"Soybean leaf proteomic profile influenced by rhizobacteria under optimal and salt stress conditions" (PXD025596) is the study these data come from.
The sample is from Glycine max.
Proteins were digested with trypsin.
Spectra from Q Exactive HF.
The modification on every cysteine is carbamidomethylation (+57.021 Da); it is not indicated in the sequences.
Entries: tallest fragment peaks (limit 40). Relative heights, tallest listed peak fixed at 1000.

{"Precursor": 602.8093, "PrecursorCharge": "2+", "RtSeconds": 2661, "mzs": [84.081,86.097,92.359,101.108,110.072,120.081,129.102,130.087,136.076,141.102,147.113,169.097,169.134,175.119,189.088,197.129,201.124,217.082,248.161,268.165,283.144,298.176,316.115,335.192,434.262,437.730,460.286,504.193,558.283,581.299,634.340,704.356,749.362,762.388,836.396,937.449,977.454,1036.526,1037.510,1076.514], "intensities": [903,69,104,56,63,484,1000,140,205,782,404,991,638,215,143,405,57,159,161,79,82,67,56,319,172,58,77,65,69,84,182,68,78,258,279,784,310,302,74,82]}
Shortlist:
* APVTSDAEVSTK 99%
Theoretical neutral mass: 1203.5983 Da
Bonds covered: 9 of 11
Order taken from the database: A1-P2, A7-E8
Interpreted peaks: 147.11 = y1, 248.16 = y2, 335.19 = y3, 434.26 = y4, 634.34 = y6, 749.36 = y7, 836.40 = y8, 937.45 = y9, 1036.53 = y10, 169.10 = b2, 268.17 = b3, 129.10 = y1-H2O, 130.09 = y1-NH3, 558.28 = y11-H2O++, 141.10 = a2, 169.13 = int(PV-CO), 189.09 = int(TS), 197.13 = int(PV), 201.12 = int(VT), 298.18 = int(PVT), 316.12 = int(DAE), 84.08 = immonium K-NH3, 101.11 = immonium K